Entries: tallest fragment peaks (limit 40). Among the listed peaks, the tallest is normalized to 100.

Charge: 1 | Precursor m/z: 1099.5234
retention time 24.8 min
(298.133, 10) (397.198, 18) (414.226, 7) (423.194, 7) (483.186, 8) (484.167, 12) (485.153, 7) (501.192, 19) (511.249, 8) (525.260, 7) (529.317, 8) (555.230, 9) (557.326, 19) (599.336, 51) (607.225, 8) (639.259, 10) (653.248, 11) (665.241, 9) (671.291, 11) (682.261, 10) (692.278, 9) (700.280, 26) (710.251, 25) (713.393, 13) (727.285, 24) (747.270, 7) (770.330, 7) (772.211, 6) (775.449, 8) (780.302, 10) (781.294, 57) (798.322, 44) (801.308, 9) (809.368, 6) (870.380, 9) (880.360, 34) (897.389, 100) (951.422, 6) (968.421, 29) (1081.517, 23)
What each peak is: 599.336 [y6], 501.192 [b4], 727.285 [b6], 798.322 [b7], 897.389 [b8], 968.421 [b9], 781.294 [b7-NH3], 880.360 [b8-NH3], 770.330 [a7], 1081.517 [p-H2O], 298.133 [int PEA]
Putative peptide: QEENPEAVAL
ID confidence: 99%
Mass error: -2.9 ppm
Backbone bonds with an ion: 5 of 9
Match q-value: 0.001
Source protein: Protein NLRC5 (NLRC5, Q86WI3)
Species: Homo sapiens

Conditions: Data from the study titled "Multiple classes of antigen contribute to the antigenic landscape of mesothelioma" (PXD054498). The biological material was derived from Homo sapiens. Experimental condition: material: pleural effusion cells; clinical group: epithelioid malignant pleural mesothelioma; extract: HLA class I peptides (W6/32 immunoprecipitation). These are peptides measured without any protease digest. MS instrument: Bruker Daltonics timsTOF series.